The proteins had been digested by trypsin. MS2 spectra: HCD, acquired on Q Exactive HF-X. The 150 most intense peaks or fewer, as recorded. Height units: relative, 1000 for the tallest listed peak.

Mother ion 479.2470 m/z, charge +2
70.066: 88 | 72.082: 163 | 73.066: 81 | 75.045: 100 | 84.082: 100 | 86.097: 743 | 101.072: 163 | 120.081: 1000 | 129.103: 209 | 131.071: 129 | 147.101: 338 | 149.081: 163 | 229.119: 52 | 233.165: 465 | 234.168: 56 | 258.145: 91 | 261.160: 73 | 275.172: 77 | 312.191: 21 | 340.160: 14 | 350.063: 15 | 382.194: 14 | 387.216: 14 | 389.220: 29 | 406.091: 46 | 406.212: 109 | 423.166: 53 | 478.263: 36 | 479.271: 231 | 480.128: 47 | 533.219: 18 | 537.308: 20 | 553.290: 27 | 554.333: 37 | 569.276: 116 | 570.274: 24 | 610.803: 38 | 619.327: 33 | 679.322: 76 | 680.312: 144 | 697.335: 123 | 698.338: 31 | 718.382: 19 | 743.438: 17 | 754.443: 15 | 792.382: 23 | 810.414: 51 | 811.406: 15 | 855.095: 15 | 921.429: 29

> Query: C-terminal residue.
Lysine, symbol K.

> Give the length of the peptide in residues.
Number of residues: 7.

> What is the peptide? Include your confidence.
FLQYMQK - secure

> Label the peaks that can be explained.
[(84.082, "immonium K-17"), (86.097, "immonium L/I"), (101.072, "immonium Q"), (120.081, "immonium F"), (129.103, "y1-18"), (233.165, "a2"), (234.168, "a2+i"), (258.145, "y2-17"), (261.160, "b2"), (275.172, "y2"), (389.220, "b3"), (406.212, "y3"), (569.276, "y4"), (680.312, "y5-17"), (697.335, "y5"), (698.338, "y5+i"), (810.414, "y6")]

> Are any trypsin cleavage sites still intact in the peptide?
Count: 0.